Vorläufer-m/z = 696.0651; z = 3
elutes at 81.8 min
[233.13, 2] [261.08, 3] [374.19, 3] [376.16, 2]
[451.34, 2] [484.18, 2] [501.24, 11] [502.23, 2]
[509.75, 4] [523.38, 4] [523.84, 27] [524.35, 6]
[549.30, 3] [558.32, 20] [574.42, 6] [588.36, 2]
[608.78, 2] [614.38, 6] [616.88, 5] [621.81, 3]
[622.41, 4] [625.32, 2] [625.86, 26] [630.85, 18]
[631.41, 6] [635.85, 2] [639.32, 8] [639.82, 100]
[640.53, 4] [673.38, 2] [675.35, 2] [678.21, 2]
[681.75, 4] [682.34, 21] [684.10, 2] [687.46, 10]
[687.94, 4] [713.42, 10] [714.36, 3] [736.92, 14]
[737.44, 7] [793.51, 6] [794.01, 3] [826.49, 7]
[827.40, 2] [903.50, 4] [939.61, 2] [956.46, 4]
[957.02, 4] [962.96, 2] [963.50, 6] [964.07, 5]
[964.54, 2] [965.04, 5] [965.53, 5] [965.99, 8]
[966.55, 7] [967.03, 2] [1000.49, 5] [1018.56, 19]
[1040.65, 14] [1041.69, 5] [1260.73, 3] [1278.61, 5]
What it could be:
* [TMTpro]-LREEVDTLIVIPNDR (confidence 99%)
Theoretical neutral mass: 2085.1755 Da; Share of listed intensity explained: 34%; Cleavages seen: 8 of 14; Measured neutral mass: 2085.173 Da
Explained peaks: 523.84 is b6++, 1018.56 is a6, 630.85 is b8++, 1040.65 is y9, 736.92 is b10++, 501.24 is y4, 713.42 is y6, 687.46 is b9++, 826.49 is y7, 574.42 is b2, 793.51 is b11++, 614.38 is y5, 1041.69 is y9 13C, 956.46 is b14++, 1260.73 is b8, 714.36 is y6 13C, 827.40 is y7 13C, 939.61 is y8, 502.23 is y4 13C

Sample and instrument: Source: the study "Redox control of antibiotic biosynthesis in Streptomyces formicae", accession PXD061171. The sample was taken from Streptomyces formicae. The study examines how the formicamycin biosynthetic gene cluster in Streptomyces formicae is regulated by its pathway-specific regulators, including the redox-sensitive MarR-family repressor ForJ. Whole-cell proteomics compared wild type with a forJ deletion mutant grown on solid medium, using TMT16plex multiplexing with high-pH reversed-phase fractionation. Peptides were produced with trypsin as the protease. Mass spectrometer Orbitrap Eclipse, fragmentation CID. MS2 resolution: low (0.5 m/z tolerance).